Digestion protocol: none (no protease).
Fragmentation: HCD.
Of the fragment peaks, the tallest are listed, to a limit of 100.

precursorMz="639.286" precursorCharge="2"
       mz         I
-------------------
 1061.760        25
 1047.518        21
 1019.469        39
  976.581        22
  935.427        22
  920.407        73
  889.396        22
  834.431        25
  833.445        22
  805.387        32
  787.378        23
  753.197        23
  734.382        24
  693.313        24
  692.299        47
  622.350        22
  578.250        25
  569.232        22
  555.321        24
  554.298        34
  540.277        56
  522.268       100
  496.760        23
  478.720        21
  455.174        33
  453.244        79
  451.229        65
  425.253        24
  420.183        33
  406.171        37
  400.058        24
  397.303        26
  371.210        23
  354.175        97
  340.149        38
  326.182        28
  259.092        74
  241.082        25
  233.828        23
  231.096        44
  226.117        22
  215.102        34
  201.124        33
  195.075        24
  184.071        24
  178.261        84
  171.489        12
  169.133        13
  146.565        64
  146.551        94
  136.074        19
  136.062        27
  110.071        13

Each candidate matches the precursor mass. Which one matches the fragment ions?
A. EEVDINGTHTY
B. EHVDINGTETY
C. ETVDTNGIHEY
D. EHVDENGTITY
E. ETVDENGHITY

Candidate A. Matched b and y ions by option: 7 for A, 0 for B, 1 for C, 0 for D and 1 for E.

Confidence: 0.99
Marked peaks: 110.071: imm H; 136.074: imm Y; 231.096: a2; 241.082: b2-18; 259.092: b2; 340.149: b3-18; 420.183: y3; 455.174: b4-18; 578.250: y5; 692.299: y6; 787.378: y7-18; 805.387: y7; 920.407: y8; 1019.469: y9